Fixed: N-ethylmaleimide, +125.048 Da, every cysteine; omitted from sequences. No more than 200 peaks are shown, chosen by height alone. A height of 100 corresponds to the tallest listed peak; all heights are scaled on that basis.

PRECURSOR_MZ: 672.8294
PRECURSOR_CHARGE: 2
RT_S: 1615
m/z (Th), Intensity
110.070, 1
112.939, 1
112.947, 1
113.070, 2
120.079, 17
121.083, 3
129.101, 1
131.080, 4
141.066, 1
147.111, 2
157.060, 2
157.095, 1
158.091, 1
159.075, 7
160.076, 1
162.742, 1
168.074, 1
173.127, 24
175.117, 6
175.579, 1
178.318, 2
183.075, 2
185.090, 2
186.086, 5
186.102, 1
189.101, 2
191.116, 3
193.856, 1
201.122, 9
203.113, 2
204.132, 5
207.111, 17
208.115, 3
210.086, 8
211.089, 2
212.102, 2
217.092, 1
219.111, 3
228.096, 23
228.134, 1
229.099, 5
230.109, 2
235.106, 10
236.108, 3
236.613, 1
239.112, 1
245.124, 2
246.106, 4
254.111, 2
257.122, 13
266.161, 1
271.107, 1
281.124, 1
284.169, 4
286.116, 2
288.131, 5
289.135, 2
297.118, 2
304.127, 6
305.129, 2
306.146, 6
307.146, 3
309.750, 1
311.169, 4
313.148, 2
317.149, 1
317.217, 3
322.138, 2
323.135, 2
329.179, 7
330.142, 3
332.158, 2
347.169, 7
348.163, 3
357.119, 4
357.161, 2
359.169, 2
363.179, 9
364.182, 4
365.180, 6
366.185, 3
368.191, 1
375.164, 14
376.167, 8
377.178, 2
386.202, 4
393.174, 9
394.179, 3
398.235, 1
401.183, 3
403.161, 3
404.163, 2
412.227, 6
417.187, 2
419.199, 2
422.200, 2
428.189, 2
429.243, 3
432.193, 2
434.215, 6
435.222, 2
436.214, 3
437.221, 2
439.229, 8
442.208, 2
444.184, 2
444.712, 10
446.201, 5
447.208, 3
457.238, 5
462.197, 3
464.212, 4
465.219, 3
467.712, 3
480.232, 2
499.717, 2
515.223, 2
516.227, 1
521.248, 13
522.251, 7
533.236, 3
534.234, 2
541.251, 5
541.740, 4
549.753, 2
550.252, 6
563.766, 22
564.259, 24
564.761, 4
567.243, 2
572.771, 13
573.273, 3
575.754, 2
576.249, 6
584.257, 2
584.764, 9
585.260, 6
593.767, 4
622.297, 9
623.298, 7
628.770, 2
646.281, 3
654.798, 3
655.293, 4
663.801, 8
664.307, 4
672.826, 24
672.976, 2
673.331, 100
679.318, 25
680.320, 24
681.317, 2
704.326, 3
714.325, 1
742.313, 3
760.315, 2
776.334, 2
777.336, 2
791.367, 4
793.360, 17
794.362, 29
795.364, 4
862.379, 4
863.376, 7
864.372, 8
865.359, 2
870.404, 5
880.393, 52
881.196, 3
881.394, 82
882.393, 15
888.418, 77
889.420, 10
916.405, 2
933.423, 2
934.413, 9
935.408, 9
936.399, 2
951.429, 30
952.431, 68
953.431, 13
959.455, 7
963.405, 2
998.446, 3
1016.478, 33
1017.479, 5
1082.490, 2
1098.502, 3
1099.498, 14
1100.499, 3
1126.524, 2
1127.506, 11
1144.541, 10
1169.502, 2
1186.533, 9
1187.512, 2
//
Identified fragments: 110.070 (imm. H) | 129.101 (y1-18) | 147.111 (y1) | 173.127 (a2) | 201.122 (b2) | 257.122 (internal-QGA) | 266.161 (y2-18) | 284.169 (y2) | 311.169 (b3-18) | 313.148 (internal-GAPS) | 329.179 (b3) | 368.191 (b4-18) | 386.202 (b4) | 412.227 (y4) | 429.243 (a5) | 439.229 (b5-18) | 444.712 (y8^2) | 457.238 (b5) | 480.232 (y9^2) | 563.766 (y11-18^2) | 564.259 (y11-17^2) | 564.761 (y11-17^2 isotope) | 572.771 (y11^2) | 573.273 (y11^2 isotope) | 622.297 (y12^2) | 672.826 (precursor^2) | 704.326 (y6) | 791.367 (y7) | 870.404 (y8-18) | 888.418 (y8) | 889.420 (y8 isotope) | 916.405 (b9-17) | 933.423 (b9) | 959.455 (y9) | 998.446 (y10-18) | 1016.478 (y10) | 1017.479 (y10 isotope) | 1126.524 (y11-18) | 1127.506 (y11-17) | 1144.541 (y11)
Top hit: TVQGAPSYEGAHK (99%)
Mods: none | Matched intensity: 27% | Measured neutral mass: 1343.644 Da | Specificity: one end was not made by the enzyme | Order taken from the database: Y8-E9, G10-A11

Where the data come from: The study's record names Yarrowia lipolytica and Rhodotorula toruloides. Experimental condition: strain: IFO0880; material: cells; method: label-free data-dependent acquisition, Orbitrap Fusion Lumos. Proteins were subjected to digestion with trypsin. The fragmentation method was HCD.